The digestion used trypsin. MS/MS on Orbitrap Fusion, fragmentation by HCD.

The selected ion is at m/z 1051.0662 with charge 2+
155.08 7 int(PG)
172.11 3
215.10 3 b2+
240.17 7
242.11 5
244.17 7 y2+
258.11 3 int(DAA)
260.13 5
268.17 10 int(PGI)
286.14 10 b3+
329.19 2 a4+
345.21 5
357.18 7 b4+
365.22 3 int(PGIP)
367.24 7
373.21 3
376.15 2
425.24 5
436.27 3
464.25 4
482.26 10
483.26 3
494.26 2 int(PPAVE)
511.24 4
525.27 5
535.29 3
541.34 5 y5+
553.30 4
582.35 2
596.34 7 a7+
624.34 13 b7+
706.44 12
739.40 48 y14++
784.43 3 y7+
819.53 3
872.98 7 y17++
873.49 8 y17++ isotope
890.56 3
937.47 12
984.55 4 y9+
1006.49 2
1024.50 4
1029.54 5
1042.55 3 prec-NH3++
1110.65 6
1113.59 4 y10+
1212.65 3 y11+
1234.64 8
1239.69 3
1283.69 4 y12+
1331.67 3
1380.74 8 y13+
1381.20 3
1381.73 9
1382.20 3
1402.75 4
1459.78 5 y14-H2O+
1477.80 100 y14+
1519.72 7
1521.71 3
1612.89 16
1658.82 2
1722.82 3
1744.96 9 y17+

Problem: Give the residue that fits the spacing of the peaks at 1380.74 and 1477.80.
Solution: The two peaks differ by 97.06; this matches proline (P), residue mass 97.05.

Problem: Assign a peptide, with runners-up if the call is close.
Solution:
- VDAAPGIPPAVESIQDSPLPK | 0.99